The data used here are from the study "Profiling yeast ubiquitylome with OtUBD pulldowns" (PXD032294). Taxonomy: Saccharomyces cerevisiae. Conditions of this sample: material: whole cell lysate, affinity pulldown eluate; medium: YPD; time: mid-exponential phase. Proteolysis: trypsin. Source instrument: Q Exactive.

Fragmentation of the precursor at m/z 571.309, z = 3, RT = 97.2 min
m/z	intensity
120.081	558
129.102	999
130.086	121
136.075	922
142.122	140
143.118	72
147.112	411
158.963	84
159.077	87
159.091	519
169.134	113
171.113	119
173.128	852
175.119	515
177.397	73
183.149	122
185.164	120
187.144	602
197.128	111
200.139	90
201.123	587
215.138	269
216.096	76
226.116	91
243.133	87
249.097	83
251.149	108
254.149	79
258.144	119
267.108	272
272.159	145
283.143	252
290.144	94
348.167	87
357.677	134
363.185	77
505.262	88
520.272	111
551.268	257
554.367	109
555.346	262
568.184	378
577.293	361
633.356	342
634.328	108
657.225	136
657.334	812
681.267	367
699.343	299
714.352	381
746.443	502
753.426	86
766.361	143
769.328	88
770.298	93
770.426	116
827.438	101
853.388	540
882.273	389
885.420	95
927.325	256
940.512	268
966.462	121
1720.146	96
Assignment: KLDYLLLSSQTSSEK
Match probability: 0.99
Modifications: none
Chemical formula: C75H126N18O27
Theoretical neutral mass: 1710.9040 Da
Share of listed intensity explained: 30%
Bond coverage: 8 of 14
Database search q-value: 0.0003
Protein's organism: Saccharomyces cerevisiae
Order taken from the database: K1-Y4, S9-Q10, T11-S12, S13-E14
Annotated peaks: 129.102 is y1-H2O; 130.086 is y1-NH3; 136.075 is Y immonium; 147.112 is y1; 258.144 is y2-H2O; 363.185 is y3; 505.262 is int. LDYL; 520.272 is b4; 551.268 is y5; 633.356 is b5; 746.443 is b6; 766.361 is y7; 853.388 is y8; 966.462 is y9
Likely co-fragmented peptide: HEVYGIWIHTVSDR [z=3] - 175.119 is y1; 267.108 is b2; 290.144 is y2; 577.293 is y5; 699.343 is b6; 714.352 is y6; 827.438 is y7; 885.420 is b7